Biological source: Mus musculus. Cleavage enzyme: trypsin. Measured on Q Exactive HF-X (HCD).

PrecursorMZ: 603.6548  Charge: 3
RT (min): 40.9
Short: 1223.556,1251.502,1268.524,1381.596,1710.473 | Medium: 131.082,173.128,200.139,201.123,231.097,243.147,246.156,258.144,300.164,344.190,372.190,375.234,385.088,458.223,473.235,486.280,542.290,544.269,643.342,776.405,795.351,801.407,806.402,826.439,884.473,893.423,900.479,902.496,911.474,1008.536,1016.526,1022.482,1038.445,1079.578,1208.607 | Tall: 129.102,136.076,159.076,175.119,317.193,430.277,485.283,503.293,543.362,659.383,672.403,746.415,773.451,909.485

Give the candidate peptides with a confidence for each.
SAVTGGKEAVYSGVQSLR (confident)

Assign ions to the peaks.
131.082 a2, 136.076 Imm-Y, 159.076 b2, 173.128 VT-CO internal, 175.119 y1, 201.123 VT internal, 243.147 y4-H2O++, 258.144 b3, 344.190 TGGK internal, 372.190 GGKE internal, 375.234 y3, 473.235 b6, 485.283 y4-H2O, 503.293 y4, 659.383 y6, 746.415 y7, 776.405 y15++, 801.407 b9, 900.479 b10, 909.485 y8, 1008.536 y9, 1079.578 y10
Another precursor seems to contribute: AKEESSYNETELLAAR, charge 3, m/z 604.30; its peaks: 200.139 b2, 246.156 y2, 317.193 y3, 430.277 y4, 458.223 b4, 543.362 y5, 672.403 y6, 773.451 y7, 795.351 b7, 902.496 y8, 1268.524 b11